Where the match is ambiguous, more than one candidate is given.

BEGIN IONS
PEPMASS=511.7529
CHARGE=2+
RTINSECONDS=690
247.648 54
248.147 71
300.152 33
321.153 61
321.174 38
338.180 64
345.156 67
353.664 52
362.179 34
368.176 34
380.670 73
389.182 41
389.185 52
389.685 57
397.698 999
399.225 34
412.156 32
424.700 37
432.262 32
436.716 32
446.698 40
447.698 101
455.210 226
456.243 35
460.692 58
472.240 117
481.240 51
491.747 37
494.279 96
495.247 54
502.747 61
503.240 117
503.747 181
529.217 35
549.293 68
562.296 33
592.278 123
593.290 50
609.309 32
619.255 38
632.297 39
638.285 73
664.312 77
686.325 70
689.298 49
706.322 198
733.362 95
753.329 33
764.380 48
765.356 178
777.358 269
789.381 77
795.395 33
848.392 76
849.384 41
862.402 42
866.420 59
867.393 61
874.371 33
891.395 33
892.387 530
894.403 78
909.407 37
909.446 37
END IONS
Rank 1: IDANDRYR (0.99)
Mods: none | Elemental formula: C42H67N15O15 | Theoretical neutral mass: 1021.4941 Da | Precursor error: -2.8 ppm | Explained intensity: 56% | Order taken from the database: none
Fragment ions: 397.698 [y(6)++], 892.387 [y(7)-NH3], 777.358 [y(6)-NH3], 455.210 [y(7)++], 706.322 [y(5)-NH3], 592.278 [y(4)-NH3], 503.240 [precursor-NH3++], 494.279 [y(3)], 848.392 [b(7)], 338.180 [y(2)], 321.153 [y(2)-NH3], 502.747 [precursor-H2O++], 389.185 [y(6)-NH3++], 353.664 [y(5)-NH3++], 446.698 [y(7)-NH3++], 424.700 [b(7)++], 909.407 [y(7)], 529.217 [b(5)], 362.179 [y(5)++], 300.152 [b(3)], 891.395 [y(7)-H2O], 609.309 [y(4)]

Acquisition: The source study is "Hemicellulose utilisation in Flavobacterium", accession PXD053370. This one is from Flavobacterium sp. F52. Whole-cell proteomics of Flavobacterium strains grown on xyloglucan versus glucose as sole carbon source to identify the machinery for xyloglucan utilisation. Triplicate cultures were compared by label-free quantification, revealing an induced polysaccharide utilisation locus (XyGUL). Experimental condition: strain: DSM2064 (UW101); material: whole cells; medium: minimal A medium with xyloglucan. Digest: trypsin. Run on Orbitrap Fusion.